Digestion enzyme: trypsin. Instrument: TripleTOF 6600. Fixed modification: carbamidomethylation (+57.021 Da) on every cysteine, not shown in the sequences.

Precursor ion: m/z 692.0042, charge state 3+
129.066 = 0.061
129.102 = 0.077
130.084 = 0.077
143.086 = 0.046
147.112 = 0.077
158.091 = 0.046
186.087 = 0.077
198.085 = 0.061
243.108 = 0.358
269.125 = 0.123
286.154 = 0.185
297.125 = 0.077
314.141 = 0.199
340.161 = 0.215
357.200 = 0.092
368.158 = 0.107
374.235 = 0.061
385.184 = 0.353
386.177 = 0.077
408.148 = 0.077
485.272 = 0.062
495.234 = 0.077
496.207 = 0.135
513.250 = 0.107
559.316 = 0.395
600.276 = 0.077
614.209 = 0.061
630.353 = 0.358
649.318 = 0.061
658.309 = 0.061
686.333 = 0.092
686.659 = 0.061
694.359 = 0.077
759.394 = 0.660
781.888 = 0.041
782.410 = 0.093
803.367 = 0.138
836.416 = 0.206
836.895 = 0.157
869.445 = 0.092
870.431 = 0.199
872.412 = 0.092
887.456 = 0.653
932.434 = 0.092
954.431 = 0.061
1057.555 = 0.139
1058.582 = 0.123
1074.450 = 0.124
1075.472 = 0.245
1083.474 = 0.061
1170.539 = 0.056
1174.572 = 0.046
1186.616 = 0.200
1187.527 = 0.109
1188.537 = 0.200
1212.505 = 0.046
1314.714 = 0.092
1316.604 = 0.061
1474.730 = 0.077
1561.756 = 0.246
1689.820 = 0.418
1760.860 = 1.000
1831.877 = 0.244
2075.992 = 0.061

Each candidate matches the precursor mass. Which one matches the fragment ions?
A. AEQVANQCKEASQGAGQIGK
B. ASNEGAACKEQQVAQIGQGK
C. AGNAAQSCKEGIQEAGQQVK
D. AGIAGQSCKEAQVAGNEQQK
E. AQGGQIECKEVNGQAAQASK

The answer is C, AGNAAQSCKEGIQEAGQQVK.

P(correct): 0.99
Interpreted peaks: 1760.86 is y16+, 759.39 is y7+, 887.46 is y8+, 1689.82 is y15+, 559.32 is y5+, 243.11 is b3+, 630.35 is y6+, 385.18 is b5+, 1561.76 is y14+, 1831.88 is y17+, 836.42 is y15-H2O++, 1186.62 is y11+, 314.14 is b4+, 870.43 is y8-NH3+, 836.90 is y15-NH3++, 1057.56 is y10+, 496.21 is b6-NH3+, 1074.45 is b11+, 1187.53 is b12+, 368.16 is b5-NH3+, 513.25 is b6+, 1314.71 is y12+, 686.33 is precursor-NH3+++, 869.45 is y8-H2O+, 872.41 is y16-NH3++, 1474.73 is y13+, 129.10 is y1-H2O+, 130.08 is y1-NH3+, 147.11 is y1+, 186.09 is internal NA, 297.13 is b4-NH3+, 495.23 is b6-H2O+, 600.28 is b7+, 485.27 is y4-NH3+, 129.07 is b2+, 374.24 is y3+, 649.32 is y18+++, 658.31 is b13++, 1170.54 is b12-NH3+, 158.09 is internal NA-CO